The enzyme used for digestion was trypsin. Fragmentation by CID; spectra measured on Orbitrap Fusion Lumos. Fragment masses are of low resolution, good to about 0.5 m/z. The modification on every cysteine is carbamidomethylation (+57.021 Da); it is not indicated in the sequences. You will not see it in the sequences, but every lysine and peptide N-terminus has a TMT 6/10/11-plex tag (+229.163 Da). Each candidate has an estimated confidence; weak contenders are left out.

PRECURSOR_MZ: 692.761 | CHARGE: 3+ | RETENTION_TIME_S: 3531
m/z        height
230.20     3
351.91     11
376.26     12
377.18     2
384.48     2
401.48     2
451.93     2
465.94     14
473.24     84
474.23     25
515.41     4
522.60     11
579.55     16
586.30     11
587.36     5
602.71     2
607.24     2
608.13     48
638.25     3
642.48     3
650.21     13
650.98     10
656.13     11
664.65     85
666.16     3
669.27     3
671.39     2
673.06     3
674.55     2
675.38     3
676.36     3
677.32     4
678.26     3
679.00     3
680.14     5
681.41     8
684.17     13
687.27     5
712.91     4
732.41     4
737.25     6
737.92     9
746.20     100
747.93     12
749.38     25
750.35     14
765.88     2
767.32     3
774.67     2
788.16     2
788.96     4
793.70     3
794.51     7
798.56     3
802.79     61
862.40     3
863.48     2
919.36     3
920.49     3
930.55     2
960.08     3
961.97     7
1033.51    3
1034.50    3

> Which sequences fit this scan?
  KDVEINGIYIPK - near certain

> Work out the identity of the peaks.
- b2++, 351.91
- y1, 376.26
- y1 13C, 377.18
- b4++, 465.94
- y2, 473.24
- y2 13C, 474.23
- b5++, 522.60
- b6++, 579.55
- y3, 586.30
- b7++, 608.13
- b8++, 664.65
- y4-NH3, 732.41
- b9++, 746.20
- y4, 749.38
- y4 13C, 750.35
- b10++, 802.79
- y5, 862.40
- y6, 919.36
- b4, 930.55
- y7, 1033.51

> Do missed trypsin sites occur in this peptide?
After K1; 1 in total.

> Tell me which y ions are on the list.
y1, y2, y3, y4, y5, y6 and y7.

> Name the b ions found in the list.
b2, b4, b5, b6, b7, b8, b9 and b10.